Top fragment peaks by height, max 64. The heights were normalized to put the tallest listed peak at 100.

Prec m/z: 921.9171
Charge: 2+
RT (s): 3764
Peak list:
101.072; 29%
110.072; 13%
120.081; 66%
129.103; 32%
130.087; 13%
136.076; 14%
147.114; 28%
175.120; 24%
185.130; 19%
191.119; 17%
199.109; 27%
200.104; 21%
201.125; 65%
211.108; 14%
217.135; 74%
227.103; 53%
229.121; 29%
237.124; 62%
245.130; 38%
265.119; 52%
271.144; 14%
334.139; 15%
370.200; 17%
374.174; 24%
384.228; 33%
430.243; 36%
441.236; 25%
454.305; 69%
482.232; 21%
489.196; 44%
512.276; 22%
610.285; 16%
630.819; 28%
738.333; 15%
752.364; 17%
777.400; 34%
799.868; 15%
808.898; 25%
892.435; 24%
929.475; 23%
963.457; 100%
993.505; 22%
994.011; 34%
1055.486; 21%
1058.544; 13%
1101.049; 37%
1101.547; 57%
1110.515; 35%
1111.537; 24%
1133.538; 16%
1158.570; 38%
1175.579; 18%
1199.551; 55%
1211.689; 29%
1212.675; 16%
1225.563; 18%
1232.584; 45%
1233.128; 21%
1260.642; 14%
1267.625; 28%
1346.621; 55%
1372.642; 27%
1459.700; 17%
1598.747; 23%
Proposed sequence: PFPEFDFPQQQGYDK
How sure: probable
PTMs: none; Cleavages seen: 9 of 14; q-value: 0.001; Protein match: Protein MSS51, mitochondrial (MSS51, P32335); Position in protein: 140-154; Organism: Saccharomyces cerevisiae; Residues the ladder does not order: P1-F2, P3-E4, P8-Q9, G12-D14
Peak assignments:
* 101.07 = immonium Q
* 120.08 = immonium F
* 129.10 = y1-H2O
* 130.09 = y1-NH3
* 136.08 = immonium Y
* 147.11 = y1
* 217.14 = a2
* 245.13 = b2
* 374.17 = internal FPE
* 482.23 = y4
* 610.29 = y5
* 738.33 = y6
* 799.87 = y13++
* 963.46 = y8
* 1110.52 = y9
* 1225.56 = y10
* 1372.64 = y11
* 1598.75 = y13

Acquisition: The sample material stems from Saccharomyces cerevisiae. The sample: material: mitochondria; genotype: wild type; method: Orbitrap Exploris 480, DDA positive mode. The digesting enzyme was trypsin. Peptide fragmentation: HCD.